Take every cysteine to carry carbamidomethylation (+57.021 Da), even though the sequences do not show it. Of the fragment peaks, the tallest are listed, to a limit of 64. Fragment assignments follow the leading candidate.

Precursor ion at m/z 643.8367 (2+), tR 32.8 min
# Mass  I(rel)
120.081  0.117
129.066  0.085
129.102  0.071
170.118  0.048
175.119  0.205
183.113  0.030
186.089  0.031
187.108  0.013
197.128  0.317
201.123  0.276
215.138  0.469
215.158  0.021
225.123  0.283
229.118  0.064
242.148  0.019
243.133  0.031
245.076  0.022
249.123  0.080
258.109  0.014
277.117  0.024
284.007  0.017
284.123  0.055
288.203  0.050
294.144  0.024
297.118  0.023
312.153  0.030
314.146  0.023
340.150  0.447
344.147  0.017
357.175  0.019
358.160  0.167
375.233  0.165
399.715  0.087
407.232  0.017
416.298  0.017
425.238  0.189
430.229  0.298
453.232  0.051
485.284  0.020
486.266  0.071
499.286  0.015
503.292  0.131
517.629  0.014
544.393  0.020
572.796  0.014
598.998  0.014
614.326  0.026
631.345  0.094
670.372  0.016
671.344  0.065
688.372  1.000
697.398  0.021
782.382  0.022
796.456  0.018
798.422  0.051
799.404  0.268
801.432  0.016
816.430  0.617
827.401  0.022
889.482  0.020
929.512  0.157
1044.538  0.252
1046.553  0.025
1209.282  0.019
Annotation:
175.119	y1 +R
288.203	y2 +L
375.233	y3 +S
503.292	y4 +Q
631.345	y5 +Q
688.372	y6 +G
816.430	y7 +Q
929.512	y8 +I
1044.538	y9 +D
243.133	b2 +EI
358.160	b3 +D
485.284	y4-H2O
486.266	y4-NH3
614.326	y5-NH3
671.344	y6-NH3
798.422	y7-H2O
799.404	y7-NH3
399.715	y7-H2O 2+
225.123	b2-H2O
340.150	b3-H2O
453.232	b4-H2O
215.138	a2
183.113	internal SL-H2O
201.123	internal SL
229.118	internal ID
242.148	internal IQ
314.146	internal QGQ
357.175	internal DIQ
Match: EIDIQGQQSLR, probability 0.99
Molecular formula: C53H91N17O20
Calculated mass: 1285.6626 Da
Matched intensity: 74%
Cleavages seen: 9 of 10
Source protein: Ras association domain-containing protein 8 (RASSF8, Q8NHQ8)
Protein positions: 301-311
Residues the ladder does not order: E1-I2

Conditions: The sample comes from Homo sapiens. Ion dissociation was performed by HCD.